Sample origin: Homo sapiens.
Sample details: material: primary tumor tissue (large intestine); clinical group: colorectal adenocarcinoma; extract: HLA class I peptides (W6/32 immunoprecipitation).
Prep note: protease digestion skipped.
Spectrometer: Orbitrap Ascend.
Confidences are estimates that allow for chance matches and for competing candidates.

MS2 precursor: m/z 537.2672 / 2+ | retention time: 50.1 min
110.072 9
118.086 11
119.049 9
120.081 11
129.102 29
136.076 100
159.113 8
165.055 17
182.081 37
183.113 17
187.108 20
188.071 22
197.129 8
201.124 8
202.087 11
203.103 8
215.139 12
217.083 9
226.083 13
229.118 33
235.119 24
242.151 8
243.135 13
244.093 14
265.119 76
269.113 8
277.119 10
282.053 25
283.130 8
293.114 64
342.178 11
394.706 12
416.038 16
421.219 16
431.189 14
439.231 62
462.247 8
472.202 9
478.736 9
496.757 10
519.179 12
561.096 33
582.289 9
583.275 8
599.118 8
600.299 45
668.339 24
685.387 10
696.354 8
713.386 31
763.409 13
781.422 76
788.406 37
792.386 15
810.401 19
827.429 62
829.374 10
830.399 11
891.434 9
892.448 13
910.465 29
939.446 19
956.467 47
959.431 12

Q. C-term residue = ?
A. Valine, symbol V.

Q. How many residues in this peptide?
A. 9 residues.

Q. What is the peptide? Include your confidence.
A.
  YELTQPHSV, high, 99%

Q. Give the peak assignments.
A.
- 110.072: immonium H
- 118.086: y1
- 136.076: immonium Y
- 187.108: y2-H2O
- 265.119: a2
- 293.114: b2
- 342.178: y3
- 421.219: y4-H2O
- 439.231: y4
- 668.339: y6
- 763.409: y7-H2O
- 781.422: y7
- 892.448: y8-H2O
- 910.465: y8

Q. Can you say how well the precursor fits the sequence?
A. Compared with the calculated m/z (537.2667), the error amounts to +0.9 ppm.

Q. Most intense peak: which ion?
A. Assignment for m/z 136.076: immonium Y, i.e. the immonium ion of tyrosine.